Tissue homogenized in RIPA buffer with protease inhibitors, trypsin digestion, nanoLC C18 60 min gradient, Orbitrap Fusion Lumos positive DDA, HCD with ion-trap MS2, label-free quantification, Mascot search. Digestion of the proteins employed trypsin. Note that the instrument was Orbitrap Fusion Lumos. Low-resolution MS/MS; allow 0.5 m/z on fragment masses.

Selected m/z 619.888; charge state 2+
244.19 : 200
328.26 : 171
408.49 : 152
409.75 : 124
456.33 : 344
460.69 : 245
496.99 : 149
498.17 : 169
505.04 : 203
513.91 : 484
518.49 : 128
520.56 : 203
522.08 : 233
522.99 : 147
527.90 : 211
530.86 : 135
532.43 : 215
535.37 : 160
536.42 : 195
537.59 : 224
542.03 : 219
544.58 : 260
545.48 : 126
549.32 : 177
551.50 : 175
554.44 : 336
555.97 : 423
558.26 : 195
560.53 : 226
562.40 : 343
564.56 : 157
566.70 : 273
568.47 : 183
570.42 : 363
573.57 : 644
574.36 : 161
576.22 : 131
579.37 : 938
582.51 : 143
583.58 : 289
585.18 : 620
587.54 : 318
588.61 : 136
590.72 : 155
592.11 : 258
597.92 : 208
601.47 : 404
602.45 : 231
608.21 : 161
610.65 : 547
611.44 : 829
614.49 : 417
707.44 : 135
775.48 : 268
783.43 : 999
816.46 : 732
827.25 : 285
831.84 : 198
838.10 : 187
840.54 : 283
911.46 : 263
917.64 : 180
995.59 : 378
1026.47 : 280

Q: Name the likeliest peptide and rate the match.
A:
1. KAKKPAGASKPR, 0.95

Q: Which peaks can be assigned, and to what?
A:
* 558.26 = y5
* 783.43 = y8
* 911.46 = y9
* 520.56 = y10++
* 555.97 = y11++
* 328.26 = b3
* 456.33 = b4
* 535.37 = b5-H2O
* 536.42 = b5-NH3
* 610.65 = prec-H2O++